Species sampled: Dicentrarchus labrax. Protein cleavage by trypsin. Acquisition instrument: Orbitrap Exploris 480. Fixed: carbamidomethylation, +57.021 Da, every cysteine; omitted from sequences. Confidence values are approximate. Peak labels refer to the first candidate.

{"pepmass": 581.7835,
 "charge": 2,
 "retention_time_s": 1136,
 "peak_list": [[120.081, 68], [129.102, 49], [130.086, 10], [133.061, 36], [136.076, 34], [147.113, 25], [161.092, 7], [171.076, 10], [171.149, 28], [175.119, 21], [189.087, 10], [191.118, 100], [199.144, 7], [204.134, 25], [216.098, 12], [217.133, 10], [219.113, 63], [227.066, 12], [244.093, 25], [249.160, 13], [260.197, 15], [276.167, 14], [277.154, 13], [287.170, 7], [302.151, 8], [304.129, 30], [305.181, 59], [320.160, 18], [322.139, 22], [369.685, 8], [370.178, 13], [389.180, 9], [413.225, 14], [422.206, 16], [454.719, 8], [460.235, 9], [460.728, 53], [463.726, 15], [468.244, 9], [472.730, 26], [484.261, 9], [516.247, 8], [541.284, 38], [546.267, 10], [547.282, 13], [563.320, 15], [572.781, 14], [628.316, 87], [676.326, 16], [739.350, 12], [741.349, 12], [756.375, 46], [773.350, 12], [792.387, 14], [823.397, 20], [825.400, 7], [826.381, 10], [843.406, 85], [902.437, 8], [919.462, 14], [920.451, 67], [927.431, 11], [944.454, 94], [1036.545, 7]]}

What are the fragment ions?
175.119,y1
276.167,y2
413.225,y3
484.261,y4
541.284,y5
628.316,y6
756.375,y7
843.406,y8
422.206,y8++
944.454,y9
472.730,y9++
546.267,y10++
219.113,b2
320.160,b3
739.350,y7-NH3
369.685,y7-H2O++
370.178,y7-NH3++
825.400,y8-H2O
826.381,y8-NH3
927.431,y9-NH3
463.726,y9-H2O++
302.151,b3-H2O
389.180,b4-H2O
191.118,a2
572.781,precursor-H2O++
161.092,int TS-CO
171.076,int TS-H2O
189.087,int TS
216.098,int SQ
120.081,F immonium

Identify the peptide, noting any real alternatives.
AFTSQSGAHTR
Estimated confidence: 0.99

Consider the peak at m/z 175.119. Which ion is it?
That peak, m/z 175.119, is y1: the last residue (R), charge 1+.

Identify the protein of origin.
Cartilage acidic protein 1b (crtac1b, A0A1L2M119), residues 453 to 463 (other genes whose proteins hold it: 1).

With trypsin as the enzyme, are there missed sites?
Zero missed sites.

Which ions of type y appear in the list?
y1, y2, y3, y4, y5, y6, y7, y8, y9 and y10.